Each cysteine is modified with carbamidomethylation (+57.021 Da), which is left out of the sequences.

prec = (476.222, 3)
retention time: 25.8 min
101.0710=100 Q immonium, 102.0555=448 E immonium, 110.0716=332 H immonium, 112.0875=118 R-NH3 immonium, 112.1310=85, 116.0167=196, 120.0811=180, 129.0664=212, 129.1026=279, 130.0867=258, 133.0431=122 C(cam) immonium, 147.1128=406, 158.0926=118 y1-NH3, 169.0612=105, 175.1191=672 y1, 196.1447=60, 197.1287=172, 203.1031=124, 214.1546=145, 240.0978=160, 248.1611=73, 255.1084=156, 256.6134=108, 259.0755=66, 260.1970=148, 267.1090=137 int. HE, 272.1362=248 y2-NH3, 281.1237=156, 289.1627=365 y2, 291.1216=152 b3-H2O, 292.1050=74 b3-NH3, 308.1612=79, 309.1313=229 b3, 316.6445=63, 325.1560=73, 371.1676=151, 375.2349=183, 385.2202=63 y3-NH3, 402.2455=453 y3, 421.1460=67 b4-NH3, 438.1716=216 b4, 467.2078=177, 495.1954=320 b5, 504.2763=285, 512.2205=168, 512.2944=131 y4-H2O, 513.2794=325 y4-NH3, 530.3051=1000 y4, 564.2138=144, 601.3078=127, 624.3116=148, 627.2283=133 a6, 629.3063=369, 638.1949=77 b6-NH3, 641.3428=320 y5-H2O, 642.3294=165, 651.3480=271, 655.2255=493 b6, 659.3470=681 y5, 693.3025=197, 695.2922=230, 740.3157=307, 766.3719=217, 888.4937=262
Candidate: GNHEGCIEQINR
Match probability: 99%
PTMs: only the fixed ones
Formula: C56H91N21O21S
Matched intensity: 52%
Backbone bonds with an ion: 9 of 11
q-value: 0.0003
Likely interfering peptide: ANDFETVR (2+, m/z 476.23): 375.2349 [y3] | 504.2763 [y4] | 651.3480 [y5] | 766.3719 [y6]

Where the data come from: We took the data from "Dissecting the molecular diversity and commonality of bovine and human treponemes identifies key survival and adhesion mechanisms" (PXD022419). Conditions of this sample: organism: Treponema pedis; material: cell pellet. The protease here was trypsin. The instrument used was Q Exactive.